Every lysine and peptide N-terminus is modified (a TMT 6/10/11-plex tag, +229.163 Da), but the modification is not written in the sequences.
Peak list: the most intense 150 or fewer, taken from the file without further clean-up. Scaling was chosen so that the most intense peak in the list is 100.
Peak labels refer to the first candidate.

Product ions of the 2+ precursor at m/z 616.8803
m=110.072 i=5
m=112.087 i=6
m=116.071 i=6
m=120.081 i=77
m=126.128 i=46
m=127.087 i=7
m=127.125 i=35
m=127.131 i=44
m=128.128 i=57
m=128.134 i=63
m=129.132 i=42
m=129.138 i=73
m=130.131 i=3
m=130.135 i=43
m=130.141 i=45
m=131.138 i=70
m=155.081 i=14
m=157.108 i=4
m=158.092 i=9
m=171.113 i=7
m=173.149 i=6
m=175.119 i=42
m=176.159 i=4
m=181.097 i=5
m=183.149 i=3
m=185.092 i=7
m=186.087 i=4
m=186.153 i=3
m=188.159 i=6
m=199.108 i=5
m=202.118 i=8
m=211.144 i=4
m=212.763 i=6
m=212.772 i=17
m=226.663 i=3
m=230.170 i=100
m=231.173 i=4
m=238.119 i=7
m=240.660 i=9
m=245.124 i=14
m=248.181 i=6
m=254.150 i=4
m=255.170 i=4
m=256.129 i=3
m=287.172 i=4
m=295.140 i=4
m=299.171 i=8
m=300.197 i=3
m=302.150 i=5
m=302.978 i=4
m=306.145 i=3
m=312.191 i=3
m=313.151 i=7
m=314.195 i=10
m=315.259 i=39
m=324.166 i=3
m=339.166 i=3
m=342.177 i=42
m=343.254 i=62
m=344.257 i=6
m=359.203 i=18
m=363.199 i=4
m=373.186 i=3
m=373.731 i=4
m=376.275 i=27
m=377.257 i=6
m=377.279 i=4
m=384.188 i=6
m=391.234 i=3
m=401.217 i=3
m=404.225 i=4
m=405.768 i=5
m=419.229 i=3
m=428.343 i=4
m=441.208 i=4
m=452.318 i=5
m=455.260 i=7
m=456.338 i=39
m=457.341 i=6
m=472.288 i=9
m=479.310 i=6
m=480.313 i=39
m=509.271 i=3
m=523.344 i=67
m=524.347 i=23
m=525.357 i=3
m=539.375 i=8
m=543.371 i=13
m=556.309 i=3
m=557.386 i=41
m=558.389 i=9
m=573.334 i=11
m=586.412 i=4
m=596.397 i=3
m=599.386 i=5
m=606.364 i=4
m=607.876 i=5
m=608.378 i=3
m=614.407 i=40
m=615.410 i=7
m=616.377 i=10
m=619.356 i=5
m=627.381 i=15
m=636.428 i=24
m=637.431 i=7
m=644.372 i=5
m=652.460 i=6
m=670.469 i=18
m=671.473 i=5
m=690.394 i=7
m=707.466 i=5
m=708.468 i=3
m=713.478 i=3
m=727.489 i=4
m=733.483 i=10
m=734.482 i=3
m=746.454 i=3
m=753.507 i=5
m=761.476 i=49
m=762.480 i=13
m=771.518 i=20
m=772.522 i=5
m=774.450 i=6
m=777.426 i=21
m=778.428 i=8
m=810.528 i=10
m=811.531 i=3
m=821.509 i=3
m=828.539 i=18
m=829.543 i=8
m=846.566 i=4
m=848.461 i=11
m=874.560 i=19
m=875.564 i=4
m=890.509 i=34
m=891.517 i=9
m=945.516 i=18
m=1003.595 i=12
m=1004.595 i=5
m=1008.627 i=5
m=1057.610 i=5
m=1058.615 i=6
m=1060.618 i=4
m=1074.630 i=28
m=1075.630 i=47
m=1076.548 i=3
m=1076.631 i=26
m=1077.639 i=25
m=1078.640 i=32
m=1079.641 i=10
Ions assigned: [(175.119, "y1 +R"), (359.203, "y3 +PS"), (472.288, "y4 +L"), (619.356, "y5 +F"), (690.394, "y6 +A"), (777.426, "y7 +S"), (890.509, "y8 +L"), (343.254, "b1 +L"), (456.338, "b2 +L"), (543.371, "b3 +S"), (614.407, "b4 +A"), (761.476, "b5 +F"), (874.560, "b6 +L"), (157.108, "y1-H2O"), (158.092, "y1-NH3"), (245.124, "y2-NH3"), (342.177, "y3-NH3"), (455.260, "y4-NH3"), (525.357, "b3-H2O"), (596.397, "b4-H2O"), (315.259, "a1"), (428.343, "a2"), (586.412, "a4"), (733.483, "a5"), (846.566, "a6"), (607.876, "precursor-H2O++"), (306.145, "int SAF"), (419.229, "int LSAF"), (112.087, "imm. R-NH3"), (120.081, "imm. F"), (230.170, "cleaved tag"), (126.128, "tag reporter"), (127.125, "tag reporter"), (127.131, "tag reporter"), (128.128, "tag reporter"), (128.134, "tag reporter"), (129.132, "tag reporter"), (129.138, "tag reporter"), (130.131, "tag reporter"), (130.135, "tag reporter"), (130.141, "tag reporter"), (131.138, "tag reporter"), (231.173, "cleaved tag M+1"), (344.257, "b1 M+1"), (457.341, "b2 M+1"), (608.378, "precursor-H2O++ M+1"), (615.410, "b4 M+1"), (734.482, "a5 M+1"), (762.480, "b5 M+1"), (778.428, "y7 M+1"), (875.564, "b6 M+1"), (891.517, "y8 M+1")]
Peptide: LLSAFLPSR
Conf.: confident
PTMs: only the fixed ones
Chemical formula: C55[13C]4H98N13[15N]O14
Calculated monoisotopic mass: 1231.7491 Da
Share of listed intensity explained: 58%
Measured neutral mass: 1231.746 Da
Another precursor seems to contribute: IITLTGPTNAIFK (3+), giving y1 376.275, y2 523.344, b3 557.386, y3 636.428, b4 670.469, y4 707.466, b5 771.518, y5 821.509, b6 828.539, y8 1076.631

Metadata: The analysed material came from Equus caballus. The protein sample was treated with trypsin for digestion. Measurements were performed with Q Exactive HF as the instrument.